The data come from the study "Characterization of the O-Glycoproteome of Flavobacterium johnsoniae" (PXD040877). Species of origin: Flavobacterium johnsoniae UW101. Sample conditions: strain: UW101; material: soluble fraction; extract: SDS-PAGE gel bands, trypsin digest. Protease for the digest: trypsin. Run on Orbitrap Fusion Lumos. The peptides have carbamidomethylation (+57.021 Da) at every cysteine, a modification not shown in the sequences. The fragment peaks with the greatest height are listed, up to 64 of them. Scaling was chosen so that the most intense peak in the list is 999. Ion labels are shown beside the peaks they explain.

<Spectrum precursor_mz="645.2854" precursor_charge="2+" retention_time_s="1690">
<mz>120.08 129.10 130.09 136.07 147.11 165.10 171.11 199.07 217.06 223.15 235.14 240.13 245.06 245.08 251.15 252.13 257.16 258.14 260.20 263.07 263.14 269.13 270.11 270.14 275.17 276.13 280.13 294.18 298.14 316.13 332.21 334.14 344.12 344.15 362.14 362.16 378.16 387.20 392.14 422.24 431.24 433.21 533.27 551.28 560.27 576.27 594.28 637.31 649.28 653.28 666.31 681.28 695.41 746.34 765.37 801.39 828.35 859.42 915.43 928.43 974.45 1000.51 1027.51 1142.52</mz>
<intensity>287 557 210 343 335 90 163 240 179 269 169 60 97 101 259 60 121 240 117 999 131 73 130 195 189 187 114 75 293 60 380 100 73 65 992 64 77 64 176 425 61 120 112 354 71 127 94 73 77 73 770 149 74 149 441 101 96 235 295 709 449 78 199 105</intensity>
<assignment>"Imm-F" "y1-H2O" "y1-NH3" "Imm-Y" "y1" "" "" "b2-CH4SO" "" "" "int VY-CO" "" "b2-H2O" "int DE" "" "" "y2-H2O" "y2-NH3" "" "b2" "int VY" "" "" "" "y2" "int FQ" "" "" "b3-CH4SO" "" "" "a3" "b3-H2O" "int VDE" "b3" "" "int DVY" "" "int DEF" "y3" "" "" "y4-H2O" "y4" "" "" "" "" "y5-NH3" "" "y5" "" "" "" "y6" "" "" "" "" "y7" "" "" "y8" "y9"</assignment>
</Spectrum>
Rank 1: M[Oxidation]DVYVDEFQK [very strong, 99%]
Modified residues: oxidation on M1 | Formula: C57H84N12O20S | Monoisotopic mass: 1288.5646 Da | Share of listed intensity explained: 67% | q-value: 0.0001 | Protein: Fumarate hydratase class I (Fjoh_0881, A5FLK6) | Protein positions: 440-449 | Organism: Flavobacterium johnsoniae | Measured neutral mass: 1288.556 Da